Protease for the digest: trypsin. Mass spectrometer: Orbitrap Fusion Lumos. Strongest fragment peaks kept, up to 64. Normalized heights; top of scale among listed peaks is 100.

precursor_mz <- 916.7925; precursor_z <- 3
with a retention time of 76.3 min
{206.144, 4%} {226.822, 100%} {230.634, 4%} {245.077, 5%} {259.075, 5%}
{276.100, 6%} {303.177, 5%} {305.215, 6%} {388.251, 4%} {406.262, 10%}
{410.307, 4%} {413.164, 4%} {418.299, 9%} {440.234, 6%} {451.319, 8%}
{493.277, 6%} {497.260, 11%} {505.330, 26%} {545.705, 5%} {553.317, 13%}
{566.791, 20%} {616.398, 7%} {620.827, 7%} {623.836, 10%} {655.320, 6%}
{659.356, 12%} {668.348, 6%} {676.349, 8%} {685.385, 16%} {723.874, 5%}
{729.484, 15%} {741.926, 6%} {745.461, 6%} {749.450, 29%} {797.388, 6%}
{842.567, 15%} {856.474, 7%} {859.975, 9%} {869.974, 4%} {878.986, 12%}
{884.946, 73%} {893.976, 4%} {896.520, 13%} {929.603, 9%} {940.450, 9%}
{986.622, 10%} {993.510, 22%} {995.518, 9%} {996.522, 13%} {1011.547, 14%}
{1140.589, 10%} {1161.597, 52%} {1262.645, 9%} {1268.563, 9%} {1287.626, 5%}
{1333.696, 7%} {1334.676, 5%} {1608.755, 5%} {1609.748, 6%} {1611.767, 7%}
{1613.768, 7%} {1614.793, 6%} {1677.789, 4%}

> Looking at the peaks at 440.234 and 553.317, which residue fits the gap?
The match is leucine or isoleucine (L/I): gap 113.083, residue mass 113.084.

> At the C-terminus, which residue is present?
R, arginine.

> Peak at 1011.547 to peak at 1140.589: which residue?
The observed gap, 129.042, agrees with the residue mass of glutamate (E), 129.043.

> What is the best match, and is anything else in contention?
(tmtpro)-LSPFFDEM(ox)QATPAPVEDIHGAR, near certain

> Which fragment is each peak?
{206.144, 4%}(?) {226.822, 100%}(?) {230.634, 4%}(?) {245.077, 5%}(?) {259.075, 5%}(?)
{276.100, 6%}(?) {303.177, 5%}(y3) {305.215, 6%}(cleaved tag) {388.251, 4%}(?) {406.262, 10%}(?)
{410.307, 4%}(?) {413.164, 4%}(?) {418.299, 9%}(b1) {440.234, 6%}(y4) {451.319, 8%}(?)
{493.277, 6%}(?) {497.260, 11%}(y9 2+) {505.330, 26%}(b2) {545.705, 5%}(?) {553.317, 13%}(y5)
{566.791, 20%}(?) {616.398, 7%}(?) {620.827, 7%}(?) {623.836, 10%}(?) {655.320, 6%}(?)
{659.356, 12%}(?) {668.348, 6%}(y6) {676.349, 8%}(?) {685.385, 16%}(?) {723.874, 5%}(?)
{729.484, 15%}(?) {741.926, 6%}(?) {745.461, 6%}(?) {749.450, 29%}(b4) {797.388, 6%}(y7)
{842.567, 15%}(?) {856.474, 7%}(?) {859.975, 9%}(?) {869.974, 4%}(?) {878.986, 12%}(?)
{884.946, 73%}(?) {893.976, 4%}(?) {896.520, 13%}(b5) {929.603, 9%}(?) {940.450, 9%}(?)
{986.622, 10%}(?) {993.510, 22%}(y9) {995.518, 9%}(?) {996.522, 13%}(?) {1011.547, 14%}(b6)
{1140.589, 10%}(b7) {1161.597, 52%}(y11) {1262.645, 9%}(y12) {1268.563, 9%}(?) {1287.626, 5%}(b8)
{1333.696, 7%}(y13) {1334.676, 5%}(?) {1608.755, 5%}(?) {1609.748, 6%}(?) {1611.767, 7%}(?)
{1613.768, 7%}(?) {1614.793, 6%}(?) {1677.789, 4%}(?)

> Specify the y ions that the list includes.
y3, y4, y5, y6, y7, y9, y11, y12 and y13.

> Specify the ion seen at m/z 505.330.
Identity of m/z 505.330: b2 - the first 2 residues (LS), charge 1+.